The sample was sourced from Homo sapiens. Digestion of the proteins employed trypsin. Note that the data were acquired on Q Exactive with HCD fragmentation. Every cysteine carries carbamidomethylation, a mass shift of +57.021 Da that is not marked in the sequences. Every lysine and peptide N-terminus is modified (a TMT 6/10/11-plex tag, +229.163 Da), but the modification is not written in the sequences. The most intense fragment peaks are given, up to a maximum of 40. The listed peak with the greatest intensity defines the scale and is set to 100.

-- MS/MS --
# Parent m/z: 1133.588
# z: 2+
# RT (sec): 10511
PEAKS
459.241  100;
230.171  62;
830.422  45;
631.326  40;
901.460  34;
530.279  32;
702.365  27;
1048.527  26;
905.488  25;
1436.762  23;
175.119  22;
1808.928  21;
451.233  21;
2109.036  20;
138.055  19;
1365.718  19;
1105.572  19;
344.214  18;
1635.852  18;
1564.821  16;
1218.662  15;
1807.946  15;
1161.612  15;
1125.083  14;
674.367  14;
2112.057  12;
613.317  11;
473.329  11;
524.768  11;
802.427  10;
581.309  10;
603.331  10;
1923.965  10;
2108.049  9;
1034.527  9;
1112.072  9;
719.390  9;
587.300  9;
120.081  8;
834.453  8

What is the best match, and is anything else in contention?
NDATAQAFLAEASVMTQLR (99%)

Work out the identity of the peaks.
175.119 -> y1; 834.453 -> y7; 905.488 -> y8; 1034.527 -> y9; 1105.572 -> y10; 1218.662 -> y11; 1365.718 -> y12; 1436.762 -> y13; 1564.821 -> y14; 1635.852 -> y15; 1807.946 -> y17; 344.214 -> b1; 459.241 -> b2; 530.279 -> b3; 631.326 -> b4; 702.365 -> b5; 830.422 -> b6; 901.460 -> b7; 1048.527 -> b8; 1161.612 -> b9; 613.317 -> b4-18; 603.331 -> a4; 674.367 -> a5; 802.427 -> a6; 1125.083 -> prec-17^2; 120.081 -> imm. F; 230.171 -> cleaved tag

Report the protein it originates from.
Tyrosine-protein kinase CSK (CSK, P41240), residues 226 to 244.

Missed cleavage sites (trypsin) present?
No site was missed.

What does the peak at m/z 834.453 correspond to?
The annotation at m/z 834.453 is y7, which stands for the last 7 residues (SVMTQLR), charge 1+.